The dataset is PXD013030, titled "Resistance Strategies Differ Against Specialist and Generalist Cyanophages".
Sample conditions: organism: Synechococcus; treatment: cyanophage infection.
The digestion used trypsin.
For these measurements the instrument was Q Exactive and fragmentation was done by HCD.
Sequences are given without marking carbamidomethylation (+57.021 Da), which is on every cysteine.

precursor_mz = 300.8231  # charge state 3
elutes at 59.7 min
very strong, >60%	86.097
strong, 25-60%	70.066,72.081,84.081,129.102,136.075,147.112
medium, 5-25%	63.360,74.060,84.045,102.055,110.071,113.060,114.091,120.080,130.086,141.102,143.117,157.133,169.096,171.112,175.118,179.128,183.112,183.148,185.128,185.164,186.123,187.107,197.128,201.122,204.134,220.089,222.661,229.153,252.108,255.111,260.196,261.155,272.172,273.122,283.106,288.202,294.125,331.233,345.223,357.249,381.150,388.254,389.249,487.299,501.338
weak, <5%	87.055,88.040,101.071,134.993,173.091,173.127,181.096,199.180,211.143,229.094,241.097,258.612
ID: NHEYPLK
Certainty: moderate, 80%
Also possible: none
Labelled peaks: {"imm. P": 70.07, "y1++": 74.06, "imm. E-H2O": 84.05, "imm. K-NH3": 84.08, "imm. L/I": 86.10, "a1": 87.06, "imm. E": 102.06, "imm. H": 110.07, "y1-H2O": 129.10, "y1-NH3": 130.09, "imm. Y": 136.08, "y1": 147.11, "y3++": 179.13, "b2": 252.11, "y2": 260.20, "y3": 357.25, "b3": 381.15}